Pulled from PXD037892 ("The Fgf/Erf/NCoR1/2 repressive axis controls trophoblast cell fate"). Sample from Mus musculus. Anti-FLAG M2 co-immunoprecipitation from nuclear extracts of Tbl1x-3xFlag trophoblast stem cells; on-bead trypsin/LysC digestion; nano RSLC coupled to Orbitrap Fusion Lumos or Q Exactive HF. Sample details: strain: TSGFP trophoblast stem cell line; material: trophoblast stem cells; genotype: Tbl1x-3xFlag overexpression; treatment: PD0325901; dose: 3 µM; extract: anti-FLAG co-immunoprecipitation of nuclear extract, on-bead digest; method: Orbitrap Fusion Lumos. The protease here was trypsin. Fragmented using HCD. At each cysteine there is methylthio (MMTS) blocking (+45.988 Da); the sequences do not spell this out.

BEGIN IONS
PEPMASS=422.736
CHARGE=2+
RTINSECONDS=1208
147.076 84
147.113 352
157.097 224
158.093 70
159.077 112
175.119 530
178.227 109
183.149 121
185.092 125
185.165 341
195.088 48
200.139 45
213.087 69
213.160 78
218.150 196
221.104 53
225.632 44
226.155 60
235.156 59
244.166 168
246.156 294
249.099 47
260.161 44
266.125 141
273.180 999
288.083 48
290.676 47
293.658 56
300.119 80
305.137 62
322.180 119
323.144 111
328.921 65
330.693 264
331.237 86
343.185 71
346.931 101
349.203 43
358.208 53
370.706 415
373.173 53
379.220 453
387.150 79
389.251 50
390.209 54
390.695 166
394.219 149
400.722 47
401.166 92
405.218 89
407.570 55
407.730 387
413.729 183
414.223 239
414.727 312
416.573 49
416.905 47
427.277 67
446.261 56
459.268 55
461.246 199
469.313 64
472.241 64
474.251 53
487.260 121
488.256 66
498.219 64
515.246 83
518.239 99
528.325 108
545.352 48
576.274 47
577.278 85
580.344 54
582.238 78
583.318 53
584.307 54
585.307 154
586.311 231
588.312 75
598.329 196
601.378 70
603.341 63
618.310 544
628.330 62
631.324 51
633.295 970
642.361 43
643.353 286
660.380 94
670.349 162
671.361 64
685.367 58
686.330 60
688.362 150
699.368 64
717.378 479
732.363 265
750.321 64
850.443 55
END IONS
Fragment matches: 157.097: a2, 158.093: y1-17, 175.119: y1, 185.092: b2, 273.180: y4^2, 300.119: b3, 322.180: y5-17^2, 330.693: y5^2, 370.706: y6-17^2, 373.173: a4, 379.220: y6^2, 401.166: b4, 413.729: prec-18^2, 414.223: prec-17^2, 427.277: y3-17, 528.325: y4-17, 545.352: y4, 583.318: int(PDTLR), 642.361: a6, 643.353: y5-17, 660.380: y5, 670.349: b6
Candidates, best first:
#1 SPDTLRR (prob. 95%)
PTMs: none | Monoisotopic mass: 843.4563 Da | Intensity explained: 33% | Cleavages seen: 5 of 6 | Source protein: Serine/arginine-rich splicing factor 2 (Srsf2, Q62093) | Organism: Mus musculus | Measured neutral mass: 843.457 Da | Specificity: one end was not made by the enzyme | Order not shown by the fragments: L5-R6